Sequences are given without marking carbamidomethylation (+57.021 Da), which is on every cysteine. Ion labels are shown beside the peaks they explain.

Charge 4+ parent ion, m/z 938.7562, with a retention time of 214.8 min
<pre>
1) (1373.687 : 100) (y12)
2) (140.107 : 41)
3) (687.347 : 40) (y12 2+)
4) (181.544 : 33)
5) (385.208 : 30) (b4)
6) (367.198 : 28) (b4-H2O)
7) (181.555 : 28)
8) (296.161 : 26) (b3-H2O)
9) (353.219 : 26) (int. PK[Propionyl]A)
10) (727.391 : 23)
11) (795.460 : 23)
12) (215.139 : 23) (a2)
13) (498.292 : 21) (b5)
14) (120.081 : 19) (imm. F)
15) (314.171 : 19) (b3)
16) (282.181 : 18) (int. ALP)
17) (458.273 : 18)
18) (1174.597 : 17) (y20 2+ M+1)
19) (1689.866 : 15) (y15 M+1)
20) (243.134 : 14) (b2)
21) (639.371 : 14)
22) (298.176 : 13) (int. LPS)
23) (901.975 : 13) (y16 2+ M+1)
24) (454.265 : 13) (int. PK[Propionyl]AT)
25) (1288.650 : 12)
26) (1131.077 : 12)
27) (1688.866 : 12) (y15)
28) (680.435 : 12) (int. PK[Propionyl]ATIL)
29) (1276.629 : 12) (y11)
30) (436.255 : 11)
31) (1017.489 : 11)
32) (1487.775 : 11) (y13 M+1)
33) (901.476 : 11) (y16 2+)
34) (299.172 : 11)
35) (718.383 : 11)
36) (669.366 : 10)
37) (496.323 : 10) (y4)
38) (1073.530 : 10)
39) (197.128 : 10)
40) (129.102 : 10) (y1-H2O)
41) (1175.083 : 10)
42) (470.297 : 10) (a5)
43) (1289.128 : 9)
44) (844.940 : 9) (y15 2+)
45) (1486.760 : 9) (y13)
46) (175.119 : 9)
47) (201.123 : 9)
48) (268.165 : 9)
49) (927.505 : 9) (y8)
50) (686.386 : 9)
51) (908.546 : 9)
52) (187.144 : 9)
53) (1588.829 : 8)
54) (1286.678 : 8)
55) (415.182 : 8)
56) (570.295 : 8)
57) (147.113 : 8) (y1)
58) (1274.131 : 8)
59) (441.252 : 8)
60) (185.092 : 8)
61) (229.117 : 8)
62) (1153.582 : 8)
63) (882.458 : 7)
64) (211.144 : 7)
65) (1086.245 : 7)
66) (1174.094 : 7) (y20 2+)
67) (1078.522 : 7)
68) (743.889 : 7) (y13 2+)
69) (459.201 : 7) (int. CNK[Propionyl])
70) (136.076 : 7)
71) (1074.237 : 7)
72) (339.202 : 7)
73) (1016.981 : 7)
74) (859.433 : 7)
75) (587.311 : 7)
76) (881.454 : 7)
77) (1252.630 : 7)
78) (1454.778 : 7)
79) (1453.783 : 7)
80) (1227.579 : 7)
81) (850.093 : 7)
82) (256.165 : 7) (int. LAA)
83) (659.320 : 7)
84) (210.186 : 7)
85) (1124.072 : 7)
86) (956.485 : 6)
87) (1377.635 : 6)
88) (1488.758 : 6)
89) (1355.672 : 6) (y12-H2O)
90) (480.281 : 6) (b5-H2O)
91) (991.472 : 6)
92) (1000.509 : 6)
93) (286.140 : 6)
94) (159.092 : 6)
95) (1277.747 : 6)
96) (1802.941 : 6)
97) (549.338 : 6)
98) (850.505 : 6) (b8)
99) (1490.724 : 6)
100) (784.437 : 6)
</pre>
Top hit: ELAALPK[Propionyl]ATILDLSCNK[Propionyl]LTTLPSDFCGLTHLVK
Confidence in the match: 40%
Neutral mass: 3750.996 Da

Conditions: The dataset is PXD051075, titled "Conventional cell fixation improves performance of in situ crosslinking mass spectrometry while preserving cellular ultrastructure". Species in the dataset: Escherichia coli and Homo sapiens. Sample conditions: strain: A549; material: cells; treatment: no fixation; dose: 1 mM labeling reagent; time: 30 min labeling; medium: Ham's F-12K with 10% FBS. The digestion used trypsin. Recorded with HCD fragmentation (instrument: Orbitrap Eclipse).